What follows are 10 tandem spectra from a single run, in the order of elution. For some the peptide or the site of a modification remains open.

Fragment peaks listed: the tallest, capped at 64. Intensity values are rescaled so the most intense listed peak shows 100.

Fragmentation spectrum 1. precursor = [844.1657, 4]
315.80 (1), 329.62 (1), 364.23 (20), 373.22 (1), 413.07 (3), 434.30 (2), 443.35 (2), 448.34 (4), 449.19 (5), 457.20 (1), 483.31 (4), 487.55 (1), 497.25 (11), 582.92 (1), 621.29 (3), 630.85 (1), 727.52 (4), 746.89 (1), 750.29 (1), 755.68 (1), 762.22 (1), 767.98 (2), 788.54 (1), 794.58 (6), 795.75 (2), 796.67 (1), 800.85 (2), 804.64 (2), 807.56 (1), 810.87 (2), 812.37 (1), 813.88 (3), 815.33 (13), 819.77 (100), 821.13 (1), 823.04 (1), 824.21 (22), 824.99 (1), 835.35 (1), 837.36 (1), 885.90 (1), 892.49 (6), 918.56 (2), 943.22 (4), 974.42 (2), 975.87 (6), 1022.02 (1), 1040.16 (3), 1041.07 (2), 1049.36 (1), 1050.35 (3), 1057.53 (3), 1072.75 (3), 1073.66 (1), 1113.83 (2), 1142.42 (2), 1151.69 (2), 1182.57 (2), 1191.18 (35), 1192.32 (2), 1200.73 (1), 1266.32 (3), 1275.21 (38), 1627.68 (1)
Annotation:
- y3 +C(+57.02)NR, 449.19
- y5 +GD, 621.29
- y8 +HSE, 974.42
- y16++, 892.49
- y20++, 1057.53
- y23++ +PGL, 1191.18
- y23+++, 794.58
- y25++ +PA, 1275.21
- b23+++, 918.56
- y25-H2O++, 1266.32
- b3-H3PO4, 727.52
- b3-H3PO4++, 364.23
- b5-H3PO4++, 448.34
- b6-H2O, 1072.75
- b20-H3PO4++, 1151.69
- b21-H3PO4+++, 813.88
- b25-H3PO4+++, 943.22
- b5++ or b6-H3PO4++, 497.25
- prec-H3PO4++++, 819.77
- b6-H2O isotope, 1073.66
Rank 1: (+229.16)-AK(+229.16)S(+79.97)PAPGLASGDRPPSVSSVHSEGDC(+57.02)NR
Assignment confidence: high

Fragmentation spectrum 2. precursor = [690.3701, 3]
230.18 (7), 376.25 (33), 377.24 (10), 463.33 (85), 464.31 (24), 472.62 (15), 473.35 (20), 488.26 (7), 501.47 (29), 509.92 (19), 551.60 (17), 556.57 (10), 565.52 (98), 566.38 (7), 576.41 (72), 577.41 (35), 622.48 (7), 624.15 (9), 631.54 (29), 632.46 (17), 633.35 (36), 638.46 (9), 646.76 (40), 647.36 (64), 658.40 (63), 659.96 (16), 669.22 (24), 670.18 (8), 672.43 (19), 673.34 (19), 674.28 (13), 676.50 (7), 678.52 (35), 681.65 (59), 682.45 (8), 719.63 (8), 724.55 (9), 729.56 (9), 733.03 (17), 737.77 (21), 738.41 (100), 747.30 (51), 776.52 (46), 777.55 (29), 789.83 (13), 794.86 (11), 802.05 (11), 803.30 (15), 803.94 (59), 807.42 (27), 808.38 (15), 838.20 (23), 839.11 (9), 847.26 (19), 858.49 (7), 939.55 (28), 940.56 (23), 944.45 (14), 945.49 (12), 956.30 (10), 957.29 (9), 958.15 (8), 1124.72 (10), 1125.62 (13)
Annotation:
- y1 +K(+229.16), 376.25
- y2 +S, 463.33
- y3 +L, 576.41
- y5 +SL, 776.52
- y6 +Y, 939.55
- y8 +GQ, 1124.72
- y9++ +H, 631.54
- y11++ +GE, 724.55
- b5, 807.42
- b6 +H, 944.45
- b7++ +G, 501.47
- b8++ +Q, 565.52
- b9++ +Y, 646.76
- b11++ +SL, 747.30
- b12++ +L, 803.30
- b13++ +S, 847.26
- y4-NH3, 672.43
- y9-H2O++, 622.48
- y1 isotope, 377.24
- y2 isotope, 464.31
- y3 isotope, 577.41
- y5 isotope, 777.55
- b5 isotope, 808.38
Rank 1: (+229.16)-YNNGEHGQYSLLSK(+229.16) as its M+1 isotope
Assignment confidence: high

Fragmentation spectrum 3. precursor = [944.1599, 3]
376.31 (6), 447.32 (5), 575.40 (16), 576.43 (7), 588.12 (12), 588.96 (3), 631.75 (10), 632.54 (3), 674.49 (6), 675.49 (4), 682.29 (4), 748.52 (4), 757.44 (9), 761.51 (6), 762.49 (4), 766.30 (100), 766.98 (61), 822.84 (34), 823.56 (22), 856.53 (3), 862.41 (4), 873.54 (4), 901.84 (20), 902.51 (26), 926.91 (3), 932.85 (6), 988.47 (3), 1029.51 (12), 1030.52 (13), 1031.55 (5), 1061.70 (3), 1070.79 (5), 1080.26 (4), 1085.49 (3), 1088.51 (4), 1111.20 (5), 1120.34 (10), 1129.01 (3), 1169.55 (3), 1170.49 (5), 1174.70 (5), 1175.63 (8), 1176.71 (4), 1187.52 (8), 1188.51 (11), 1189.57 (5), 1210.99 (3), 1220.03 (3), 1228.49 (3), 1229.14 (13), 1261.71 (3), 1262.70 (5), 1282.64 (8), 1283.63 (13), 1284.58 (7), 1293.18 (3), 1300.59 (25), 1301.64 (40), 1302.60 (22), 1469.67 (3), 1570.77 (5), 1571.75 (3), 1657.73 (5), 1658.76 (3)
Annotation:
- y1 +K(+229.16), 376.31
- y2 +A, 447.32
- y3 +Q, 575.40
- y4 +V, 674.49
- y5 +S, 761.51
- y6 +T, 862.41
- y9 +PQS, 1174.70
- y9++, 588.12
- y10 +S, 1261.71
- y10++, 631.75
- y13++ +PAT, 766.30
- y14++ +L, 822.84
- y16++ +GT, 901.84
- y19++ +SAV, 1030.52
- y25++, 1301.64
- b11, 1029.51
- b13 +GT, 1187.52
- b14 +L, 1300.59
- b13-H2O, 1169.55
- b13-NH3, 1170.49
- b14-H2O, 1282.64
- b14-NH3, 1283.63
- a10, 902.51
- y3 isotope, 576.43
- b14-NH3 isotope, 1284.58
Rank 1: TQPSSGVDSAVGTLPATSPQSTSVQAK(+229.16)
Assignment confidence: very high

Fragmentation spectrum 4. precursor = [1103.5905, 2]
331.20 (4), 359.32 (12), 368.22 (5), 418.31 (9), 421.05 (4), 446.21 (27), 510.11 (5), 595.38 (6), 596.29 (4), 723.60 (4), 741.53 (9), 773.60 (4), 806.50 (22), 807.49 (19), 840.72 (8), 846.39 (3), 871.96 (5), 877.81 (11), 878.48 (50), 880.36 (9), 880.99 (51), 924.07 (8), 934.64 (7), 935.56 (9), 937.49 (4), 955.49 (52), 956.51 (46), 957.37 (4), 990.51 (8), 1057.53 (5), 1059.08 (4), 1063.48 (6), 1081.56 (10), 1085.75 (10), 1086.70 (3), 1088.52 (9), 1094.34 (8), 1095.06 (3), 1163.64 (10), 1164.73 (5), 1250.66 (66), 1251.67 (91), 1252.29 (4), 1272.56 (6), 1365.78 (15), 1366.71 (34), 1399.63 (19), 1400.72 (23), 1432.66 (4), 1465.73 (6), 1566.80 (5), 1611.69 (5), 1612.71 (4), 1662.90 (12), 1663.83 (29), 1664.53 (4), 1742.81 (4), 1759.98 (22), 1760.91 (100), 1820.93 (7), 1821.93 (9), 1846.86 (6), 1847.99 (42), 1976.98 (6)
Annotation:
- y5, 595.38
- y7 +PN, 806.50
- y8 +Q, 934.64
- y9 +Q(+0.98), 1063.48
- y11 +ST, 1251.67
- y12 +D, 1366.71
- y13 +V, 1465.73
- y14 +T, 1566.80
- y15 +P, 1663.83
- y16 +P, 1760.91
- y16++, 880.99
- y17 +S, 1847.99
- b1 +(+229.16)-E, 359.32
- b2 +S, 446.21
- b5 +PPT, 741.53
- b7 +VD, 955.49
- b10 +STQ(+0.98), 1272.56
- b11 +Q, 1400.72
- b13 +PN, 1611.69
- b15 +PL, 1821.93
- y3-NH3, 368.22
- y16-H2O, 1742.81
- y16-H2O++, 871.96
- b7-H2O, 937.49
- a1, 331.20
- a2, 418.31
- b13 isotope, 1612.71
Rank 1: (+229.16)-ESPPTVDSTQ(+0.98)QPNPLPLR
Assignment confidence: low
Other contenders: (+229.16)-ESPPTVDSTQQPN(+0.98)PLPLR (very low)

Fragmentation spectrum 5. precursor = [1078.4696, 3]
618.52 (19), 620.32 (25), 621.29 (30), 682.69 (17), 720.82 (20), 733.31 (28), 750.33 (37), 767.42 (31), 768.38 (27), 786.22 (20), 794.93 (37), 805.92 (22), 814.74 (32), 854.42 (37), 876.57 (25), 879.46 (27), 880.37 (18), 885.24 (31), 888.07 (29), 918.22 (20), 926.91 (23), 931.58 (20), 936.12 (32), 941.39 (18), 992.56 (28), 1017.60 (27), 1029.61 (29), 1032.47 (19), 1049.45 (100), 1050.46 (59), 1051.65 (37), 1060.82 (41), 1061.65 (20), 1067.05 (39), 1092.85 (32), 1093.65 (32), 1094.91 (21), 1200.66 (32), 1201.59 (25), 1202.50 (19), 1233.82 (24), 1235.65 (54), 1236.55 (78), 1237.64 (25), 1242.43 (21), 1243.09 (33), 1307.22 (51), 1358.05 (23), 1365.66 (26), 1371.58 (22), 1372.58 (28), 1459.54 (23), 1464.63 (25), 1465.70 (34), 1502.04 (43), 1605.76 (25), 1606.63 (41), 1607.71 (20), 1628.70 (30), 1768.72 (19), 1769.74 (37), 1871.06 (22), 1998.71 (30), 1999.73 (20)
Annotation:
- y6, 621.29
- y7 +E, 750.33
- y9 +NQ, 992.56
- y10 +G, 1049.45
- y11 +W, 1235.65
- y11++, 618.52
- y13 +TQ, 1464.63
- y14++ +Y, 814.74
- y15++ +F, 888.07
- y16++ +S, 931.58
- y18++ +GN(+0.98), 1017.60
- b4, 620.32
- b5 +F, 767.42
- b6 +S, 854.42
- b7 +S, 941.39
- b10 +SGD, 1200.66
- b12 +GN(+0.98), 1372.58
- b14 +SF, 1606.63
- b15 +Y, 1769.74
- b15++, 885.24
- b16++ +T, 936.12
- b17 +Q, 1998.71
- b18++ +W, 1092.85
- b21++ +GNQ, 1242.43
- b22++ +E, 1307.22
- b23++ +T, 1358.05
- b26++ +SNS, 1502.04
- y10-NH3, 1032.47
- b14-H2O++, 794.93
- b15-H2O++, 876.57
- b16-H2O++, 926.91
- y7-NH3 or y13++, 733.31
- b21-H2O++ or y23++, 1233.82
- b13 or y27++, 1459.54
- y10 isotope, 1050.46
- b10 isotope, 1201.59
- b14 isotope, 1607.71
- b17 isotope, 1999.73
Rank 1: (+229.16)-SSTDFSSSGDGN(+0.98)SFYTQWGNQETSNSGR
Assignment confidence: low
Other contenders: (+229.16)-SSTDFSSSGDGNSFYTQWGNQETSNSGR as its M+1 isotope (very low)
A deamidated peptide is hard to tell from a heavier isotope of the unmodified one.

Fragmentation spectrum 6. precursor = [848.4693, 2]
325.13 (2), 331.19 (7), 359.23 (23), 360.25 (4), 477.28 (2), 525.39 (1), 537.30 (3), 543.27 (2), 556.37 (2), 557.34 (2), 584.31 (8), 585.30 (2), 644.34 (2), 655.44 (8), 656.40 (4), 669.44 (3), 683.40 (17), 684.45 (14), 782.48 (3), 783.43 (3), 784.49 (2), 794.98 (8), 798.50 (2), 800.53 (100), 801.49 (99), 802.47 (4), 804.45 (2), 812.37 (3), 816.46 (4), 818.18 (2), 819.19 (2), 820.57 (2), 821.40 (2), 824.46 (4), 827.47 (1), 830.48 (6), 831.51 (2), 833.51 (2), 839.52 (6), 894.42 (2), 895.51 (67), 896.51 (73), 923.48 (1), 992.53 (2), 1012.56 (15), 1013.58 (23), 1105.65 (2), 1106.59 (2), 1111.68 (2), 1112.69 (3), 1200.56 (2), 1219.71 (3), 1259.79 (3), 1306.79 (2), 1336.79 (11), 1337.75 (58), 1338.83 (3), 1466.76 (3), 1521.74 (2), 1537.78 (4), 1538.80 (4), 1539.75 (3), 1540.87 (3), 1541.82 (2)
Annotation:
- y4, 477.28
- y7 +PLL, 800.53
- y9 +PD, 1012.56
- y10 +V, 1111.68
- y12 +PQ, 1336.79
- b1 +(+229.16)-E, 359.23
- b3 +PQ, 584.31
- b4 +V, 683.40
- b6 +PD, 895.51
- b7 +P, 992.53
- b8 +L, 1105.65
- y7-H2O, 782.48
- y7-NH3, 783.43
- a1, 331.19
- a4, 655.44
- b1 isotope, 360.25
- b3 isotope, 585.30
Rank 1: (+229.16)-EPQVPDPLLSSQR as its M+1 isotope
Assignment confidence: high

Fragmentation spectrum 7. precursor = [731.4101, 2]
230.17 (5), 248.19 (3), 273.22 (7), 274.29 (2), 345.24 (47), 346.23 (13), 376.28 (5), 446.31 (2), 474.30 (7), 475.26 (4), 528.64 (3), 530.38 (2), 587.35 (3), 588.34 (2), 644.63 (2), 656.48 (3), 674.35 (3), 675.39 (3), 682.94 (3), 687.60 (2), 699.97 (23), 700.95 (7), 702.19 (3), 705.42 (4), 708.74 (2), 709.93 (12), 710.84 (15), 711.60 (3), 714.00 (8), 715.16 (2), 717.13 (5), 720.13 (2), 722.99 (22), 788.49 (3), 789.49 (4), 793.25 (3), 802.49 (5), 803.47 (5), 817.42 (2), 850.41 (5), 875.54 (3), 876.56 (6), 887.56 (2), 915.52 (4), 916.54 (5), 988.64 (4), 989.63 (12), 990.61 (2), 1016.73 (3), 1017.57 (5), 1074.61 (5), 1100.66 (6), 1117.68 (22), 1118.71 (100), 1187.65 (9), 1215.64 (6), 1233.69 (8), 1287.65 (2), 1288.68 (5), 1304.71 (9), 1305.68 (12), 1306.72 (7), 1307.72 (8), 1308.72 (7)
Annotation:
- y8, 788.49
- y9 +S, 875.54
- y11 +EL, 1117.68
- b1 +(+229.16)-N(+0.98), 345.24
- b2 +E, 474.30
- b3 +L, 587.35
- b4 +S, 674.35
- b6 +GA, 802.49
- b7 +L, 915.52
- b8 +T, 1016.73
- b11 +GLT, 1287.65
- y5-NH3, 530.38
- y11-NH3, 1100.66
- b4-H2O, 656.48
- a7, 887.56
Rank 1: (+229.16)-N(+0.98)ELSGALTGLTR
Assignment confidence: very high

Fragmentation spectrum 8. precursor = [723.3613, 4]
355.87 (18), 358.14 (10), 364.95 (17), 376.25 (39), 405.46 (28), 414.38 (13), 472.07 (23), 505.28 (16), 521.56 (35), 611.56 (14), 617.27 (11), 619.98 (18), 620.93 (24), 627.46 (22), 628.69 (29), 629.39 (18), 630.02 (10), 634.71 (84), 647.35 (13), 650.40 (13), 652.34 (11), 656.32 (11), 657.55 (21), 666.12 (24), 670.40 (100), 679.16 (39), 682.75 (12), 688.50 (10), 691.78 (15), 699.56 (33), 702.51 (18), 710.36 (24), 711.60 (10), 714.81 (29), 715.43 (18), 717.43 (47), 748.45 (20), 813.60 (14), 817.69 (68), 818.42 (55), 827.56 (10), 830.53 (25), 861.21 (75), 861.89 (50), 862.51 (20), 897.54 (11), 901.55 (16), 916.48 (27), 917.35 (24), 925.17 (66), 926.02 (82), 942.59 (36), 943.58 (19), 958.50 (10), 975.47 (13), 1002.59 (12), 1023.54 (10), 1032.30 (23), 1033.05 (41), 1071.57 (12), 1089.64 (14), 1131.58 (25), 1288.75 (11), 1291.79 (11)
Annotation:
- y14++, 817.69
- y15++ +S, 861.21
- y16++ +Q, 925.17
- y16+++, 617.27
- y18+++ +DV, 688.50
- b2 +(+229.16)-AL, 414.38
- b4 +NV, 627.46
- b6 +TV, 827.56
- b7 +D, 942.59
- b8++ +V, 521.56
- b5-H2O, 710.36
- y18++ or b17++, 1032.30
- b7 isotope, 943.58
Rank 1: (+229.16)-ALNVTVDVQSPAC(+57.02)TSYQMTPQGHR as its M+1 isotope
Assignment confidence: low

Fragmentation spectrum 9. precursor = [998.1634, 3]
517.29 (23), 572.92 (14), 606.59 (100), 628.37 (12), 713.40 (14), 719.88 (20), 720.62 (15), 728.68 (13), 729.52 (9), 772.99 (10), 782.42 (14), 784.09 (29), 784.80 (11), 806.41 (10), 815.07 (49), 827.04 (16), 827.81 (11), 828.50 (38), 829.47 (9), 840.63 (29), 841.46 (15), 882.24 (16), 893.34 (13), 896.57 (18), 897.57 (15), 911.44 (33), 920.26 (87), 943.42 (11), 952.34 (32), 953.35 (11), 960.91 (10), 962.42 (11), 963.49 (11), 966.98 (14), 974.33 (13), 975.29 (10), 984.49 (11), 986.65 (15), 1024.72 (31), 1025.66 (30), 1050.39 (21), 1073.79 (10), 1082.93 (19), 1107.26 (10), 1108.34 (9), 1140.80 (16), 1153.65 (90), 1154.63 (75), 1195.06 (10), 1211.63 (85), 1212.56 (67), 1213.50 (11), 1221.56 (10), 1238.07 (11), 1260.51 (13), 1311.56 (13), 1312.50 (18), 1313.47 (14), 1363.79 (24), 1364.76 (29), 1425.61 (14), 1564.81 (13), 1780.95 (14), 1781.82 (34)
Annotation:
- y5, 782.42
- y6 +N, 896.57
- y9 +PSM, 1211.63
- y9++, 606.59
- y13++, 815.07
- y15++ +PI, 920.26
- y16++ +E, 984.49
- y18++ +PV, 1082.93
- y21++ +PVD, 1238.07
- b3 +(+229.16)-SLS, 517.29
- b5 +PV, 713.40
- b6 +D, 828.50
- b8 +PV, 1024.72
- b9 +E, 1153.65
- b11 +PI, 1363.79
- b13 +SN, 1564.81
- b15 +SE, 1780.95
- b6 isotope, 829.47
- b9 isotope, 1154.63
- y9 isotope, 1212.56
Rank 1: (+229.16)-SLSPVDPVEPISNSEPSMNSDM(+15.99)GK(+229.16) as its M+1 isotope
Assignment confidence: high

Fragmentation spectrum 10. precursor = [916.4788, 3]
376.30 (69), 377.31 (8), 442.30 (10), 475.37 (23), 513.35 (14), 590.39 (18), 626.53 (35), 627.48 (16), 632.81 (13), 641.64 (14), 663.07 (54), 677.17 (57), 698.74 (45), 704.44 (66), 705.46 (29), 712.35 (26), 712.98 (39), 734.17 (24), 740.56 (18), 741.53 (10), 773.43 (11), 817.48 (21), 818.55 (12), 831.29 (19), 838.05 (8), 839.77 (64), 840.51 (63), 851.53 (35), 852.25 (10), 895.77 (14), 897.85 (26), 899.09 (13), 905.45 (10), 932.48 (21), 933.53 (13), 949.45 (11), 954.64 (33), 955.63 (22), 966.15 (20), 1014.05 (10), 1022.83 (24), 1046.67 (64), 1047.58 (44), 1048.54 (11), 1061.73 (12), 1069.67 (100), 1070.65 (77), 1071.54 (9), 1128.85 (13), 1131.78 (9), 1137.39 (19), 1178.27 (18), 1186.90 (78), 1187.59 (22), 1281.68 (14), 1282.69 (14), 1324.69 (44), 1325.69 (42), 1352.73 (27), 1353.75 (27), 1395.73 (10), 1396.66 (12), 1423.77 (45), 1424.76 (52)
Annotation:
- y1 +K(+229.16), 376.30
- y2 +V, 475.37
- y3 +D, 590.39
- y4 +N, 704.44
- y5 +I, 817.48
- y6 +D, 932.48
- y7 +N, 1046.67
- y9 +N(+0.98)Y, 1324.69
- y9++, 663.07
- y10 +A, 1395.73
- y10++, 698.74
- y11++ +A, 734.17
- y14++ +DPD, 897.85
- y17++ +NVD, 1061.73
- b2 +(+229.16)-VI, 442.30
- b3 +A, 513.35
- b4 +I, 626.53
- b5 +N, 740.56
- b7 +VD, 954.64
- b8 +D, 1069.67
- b10 +PD, 1281.68
- b10++, 641.64
- b11 +A, 1352.73
- b11++, 677.17
- b12 +A, 1423.77
- b12++, 712.35
- b14++ +N(+0.98)Y, 851.53
- b16++ +ND, 966.15
- b17++ +I, 1022.83
- b19++ +ND, 1137.39
- b20++ +V, 1186.90
- y13++ or b6, 839.77
- y1 isotope, 377.31
- b4 isotope, 627.48
- y4 isotope, 705.46
- b5 isotope, 741.53
- y5 isotope, 818.55
- y6 isotope, 933.53
- b7 isotope, 955.63
- y7 isotope, 1047.58
- b8 isotope, 1070.65
- b10 isotope, 1282.69
- y9 isotope, 1325.69
- b11 isotope, 1353.75
Rank 1: (+229.16)-VIAINVDDPDAAN(+0.98)YNDINDVK(+229.16)
Assignment confidence: low
Other contenders: (+229.16)-VIAIN(+0.98)VDDPDAANYNDINDVK(+229.16) (very low); (+229.16)-VIAINVDDPDAANYN(+0.98)DINDVK(+229.16) (very low)
Same sequence; the site is what is uncertain.

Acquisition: This one is from Homo sapiens. Sample conditions: run type: fraction series; strain: Jurkat; material: cells; health: T-cell acute lymphoblastic leukemia cell line; time: 4 hours; tmt channels: vehicle (DMSO) x3, ALV1 1 µM, ALV2 1 µM; fraction: 7. The protein sample was treated with trypsin for digestion. Fragment spectra were generated by CID and measured on Orbitrap Fusion Lumos. Fragments were measured at unit resolution, so match them within 0.5 m/z.